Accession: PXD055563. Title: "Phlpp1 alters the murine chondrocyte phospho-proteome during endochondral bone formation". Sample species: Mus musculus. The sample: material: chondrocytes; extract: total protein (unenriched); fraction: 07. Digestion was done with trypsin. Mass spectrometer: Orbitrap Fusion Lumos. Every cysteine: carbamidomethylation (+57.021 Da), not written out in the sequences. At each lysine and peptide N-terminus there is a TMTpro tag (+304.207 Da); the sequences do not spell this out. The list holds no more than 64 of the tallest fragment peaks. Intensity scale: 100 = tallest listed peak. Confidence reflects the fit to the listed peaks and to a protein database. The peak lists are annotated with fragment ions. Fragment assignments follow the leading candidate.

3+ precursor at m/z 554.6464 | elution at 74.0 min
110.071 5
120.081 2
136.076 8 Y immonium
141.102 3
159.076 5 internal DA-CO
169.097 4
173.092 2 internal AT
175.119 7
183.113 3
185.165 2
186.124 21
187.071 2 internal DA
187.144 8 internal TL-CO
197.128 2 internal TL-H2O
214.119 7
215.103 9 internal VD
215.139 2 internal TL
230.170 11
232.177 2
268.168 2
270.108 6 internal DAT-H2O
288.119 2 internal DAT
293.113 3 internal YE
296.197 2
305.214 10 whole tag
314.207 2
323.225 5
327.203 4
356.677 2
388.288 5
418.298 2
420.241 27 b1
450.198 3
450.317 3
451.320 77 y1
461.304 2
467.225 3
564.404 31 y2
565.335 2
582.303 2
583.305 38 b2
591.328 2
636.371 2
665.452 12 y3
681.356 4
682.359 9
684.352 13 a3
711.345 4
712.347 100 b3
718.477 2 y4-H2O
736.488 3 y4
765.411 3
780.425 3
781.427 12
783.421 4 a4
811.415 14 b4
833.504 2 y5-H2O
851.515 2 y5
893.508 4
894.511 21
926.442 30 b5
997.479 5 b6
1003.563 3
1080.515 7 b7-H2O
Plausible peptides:
#1 DYEVDATLK [99%]
Error: +0.3 ppm
Cleavages seen: 8 of 8
Protein's organism: Mus musculus
Observed mass: 1660.917 Da